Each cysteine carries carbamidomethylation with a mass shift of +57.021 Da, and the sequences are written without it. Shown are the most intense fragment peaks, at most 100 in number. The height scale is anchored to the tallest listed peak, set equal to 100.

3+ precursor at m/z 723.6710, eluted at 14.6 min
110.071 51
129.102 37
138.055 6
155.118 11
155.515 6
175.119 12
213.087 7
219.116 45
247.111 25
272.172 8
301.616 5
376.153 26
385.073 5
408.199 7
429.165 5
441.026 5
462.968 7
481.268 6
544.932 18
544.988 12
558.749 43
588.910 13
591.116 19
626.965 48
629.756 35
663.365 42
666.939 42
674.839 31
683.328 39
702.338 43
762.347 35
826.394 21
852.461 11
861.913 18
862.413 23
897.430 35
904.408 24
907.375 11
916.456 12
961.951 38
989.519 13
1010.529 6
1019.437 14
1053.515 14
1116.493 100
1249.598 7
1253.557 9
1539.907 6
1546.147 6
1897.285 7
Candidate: M[Oxidation]VEAAKGAAAHPDSEEQQQR (confident, 99%)
Molecular formula: C87H141N29O34S
Calculated mass: 2167.9916 Da
Cleavages seen: 10 of 19
Source protein: Talin-1 (TLN1, Q9Y490)
Protein's organism: Homo sapiens
Neutral mass: 2167.991 Da
Order taken from the database: M1-V2, G7-A10, S14-Q19
Labelled peaks: 175.119 is y(1), 904.408 is y(7), 1019.437 is y(8), 1116.493 is y(9), 558.749 is y(9)++, 1253.557 is y(10), 762.347 is y(14)++, 826.394 is y(15)++, 861.913 is y(16)++, 897.430 is y(17)++, 961.951 is y(18)++, 247.111 is b(2), 376.153 is b(3), 916.456 is b(10), 1053.515 is b(11), 852.461 is b(10)-CH4SO, 989.519 is b(11)-CH4SO, 219.116 is a(2), 702.338 is precursor-CH4SO+++, 213.087 is int(PD), 429.165 is int(PDSE), 110.071 is imm(H), 862.413 is y(16)++ isotope

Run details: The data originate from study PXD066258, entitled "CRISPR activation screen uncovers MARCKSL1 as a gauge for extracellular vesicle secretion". The analysed material came from Homo sapiens. Protein digestion was performed with trypsin. Fragmentation method: HCD.